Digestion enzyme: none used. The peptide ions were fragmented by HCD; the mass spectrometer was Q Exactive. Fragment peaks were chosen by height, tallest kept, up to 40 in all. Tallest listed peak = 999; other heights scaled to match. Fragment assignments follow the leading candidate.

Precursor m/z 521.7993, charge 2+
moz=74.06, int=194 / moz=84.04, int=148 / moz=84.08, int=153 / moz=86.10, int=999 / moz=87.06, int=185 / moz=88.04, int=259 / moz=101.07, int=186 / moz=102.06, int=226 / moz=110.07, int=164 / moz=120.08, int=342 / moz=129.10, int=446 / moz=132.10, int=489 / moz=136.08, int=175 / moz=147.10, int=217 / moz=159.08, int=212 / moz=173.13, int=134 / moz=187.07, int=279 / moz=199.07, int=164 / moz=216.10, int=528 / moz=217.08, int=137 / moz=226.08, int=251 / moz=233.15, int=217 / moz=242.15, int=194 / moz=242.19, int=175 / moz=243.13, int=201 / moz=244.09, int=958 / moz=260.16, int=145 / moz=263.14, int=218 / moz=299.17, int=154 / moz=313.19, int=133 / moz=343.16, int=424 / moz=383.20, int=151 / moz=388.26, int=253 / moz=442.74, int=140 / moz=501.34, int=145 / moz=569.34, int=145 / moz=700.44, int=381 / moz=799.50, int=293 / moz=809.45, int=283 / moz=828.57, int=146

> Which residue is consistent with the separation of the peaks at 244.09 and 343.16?
The match is valine (V): gap 99.07, residue mass 99.07.

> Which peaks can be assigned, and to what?
132.10 is y1, 260.16 is y2, 388.26 is y3, 501.34 is y4, 700.44 is y6, 799.50 is y7, 244.09 is b2, 343.16 is b3, 242.15 is y2-H2O, 243.13 is y2-NH3, 226.08 is b2-H2O, 87.06 is a1, 216.10 is a2, 242.19 is internal-LK, 299.17 is internal-VAQ, 313.19 is internal-AQL, 84.04 is imm(E-H2O), 84.08 is imm(K-NH3), 86.10 is imm(L/I), 101.07 is imm(Q), 102.06 is imm(E)

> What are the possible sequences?
NEVAQLKQL - confident, 99%

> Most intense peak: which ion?
m/z 86.10 = imm(L/I); the immonium ion of leucine or isoleucine.

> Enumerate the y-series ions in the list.
y1, y2, y3, y4, y6 and y7.

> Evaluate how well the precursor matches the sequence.
The expected m/z is 521.7982, making the error +2.1 ppm.